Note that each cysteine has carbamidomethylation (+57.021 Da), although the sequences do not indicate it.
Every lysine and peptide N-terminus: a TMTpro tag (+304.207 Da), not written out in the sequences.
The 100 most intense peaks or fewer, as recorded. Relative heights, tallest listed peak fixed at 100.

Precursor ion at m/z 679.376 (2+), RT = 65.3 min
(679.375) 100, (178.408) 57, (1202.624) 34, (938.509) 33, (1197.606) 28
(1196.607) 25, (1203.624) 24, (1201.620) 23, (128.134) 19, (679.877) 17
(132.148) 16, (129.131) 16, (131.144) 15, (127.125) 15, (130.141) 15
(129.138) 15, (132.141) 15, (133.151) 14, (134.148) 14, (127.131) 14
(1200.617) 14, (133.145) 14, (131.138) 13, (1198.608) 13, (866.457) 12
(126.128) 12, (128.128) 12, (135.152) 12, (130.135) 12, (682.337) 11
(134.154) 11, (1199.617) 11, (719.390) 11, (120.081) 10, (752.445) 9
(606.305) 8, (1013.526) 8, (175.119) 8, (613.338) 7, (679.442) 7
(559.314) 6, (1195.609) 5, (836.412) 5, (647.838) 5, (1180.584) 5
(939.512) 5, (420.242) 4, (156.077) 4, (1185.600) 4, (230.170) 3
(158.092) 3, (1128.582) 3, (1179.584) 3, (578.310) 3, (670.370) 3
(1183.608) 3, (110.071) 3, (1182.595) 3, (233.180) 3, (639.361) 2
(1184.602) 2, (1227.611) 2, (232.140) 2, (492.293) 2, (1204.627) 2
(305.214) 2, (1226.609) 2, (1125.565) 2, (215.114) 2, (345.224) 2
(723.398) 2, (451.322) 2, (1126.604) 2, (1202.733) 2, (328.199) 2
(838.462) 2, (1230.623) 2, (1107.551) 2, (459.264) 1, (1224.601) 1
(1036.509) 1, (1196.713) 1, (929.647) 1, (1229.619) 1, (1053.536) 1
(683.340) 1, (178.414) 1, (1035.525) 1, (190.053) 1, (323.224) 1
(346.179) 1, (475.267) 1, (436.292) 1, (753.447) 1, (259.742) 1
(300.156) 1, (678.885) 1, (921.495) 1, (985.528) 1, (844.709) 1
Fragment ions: 175.119 [y1], 232.140 [y2], 345.224 [y3], 492.293 [y4], 639.361 [y5], 752.445 [y6], 938.509 [y8], 420.242 [b1], 606.305 [b3], 719.390 [b4], 866.457 [b5], 1013.526 [b6], 1126.604 [b7], 158.092 [y1-17], 215.114 [y2-17], 328.199 [y3-17], 475.267 [y4-17], 578.310 [a3], 838.462 [a5], 985.528 [a6], 670.370 [prec-18^2], 679.375 [prec^2], 300.156 [internal GEI], 120.081 [imm(F)], 305.214 [whole tag], 126.128 [tag reporter], 127.125 [tag reporter], 127.131 [tag reporter], 128.128 [tag reporter], 128.134 [tag reporter], 129.131 [tag reporter], 129.138 [tag reporter], 130.135 [tag reporter], 130.141 [tag reporter], 131.138 [tag reporter], 131.144 [tag reporter], 132.141 [tag reporter], 132.148 [tag reporter], 133.145 [tag reporter], 133.151 [tag reporter], 134.148 [tag reporter], 134.154 [tag reporter], 135.152 [tag reporter], 679.877 [prec^2 13C], 753.447 [y6 13C], 939.512 [y8 13C]
Top candidate: DGEIFFLGR [0.99]
Mods: only the fixed ones; Calculated monoisotopic mass: 1356.7362 Da; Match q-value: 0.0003; Measured neutral mass: 1356.737 Da

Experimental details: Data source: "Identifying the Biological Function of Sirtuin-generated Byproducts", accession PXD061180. Organism(s): Homo sapiens. Proteolysis: trypsin. Instrument: Orbitrap Fusion Lumos; fragmentation: HCD.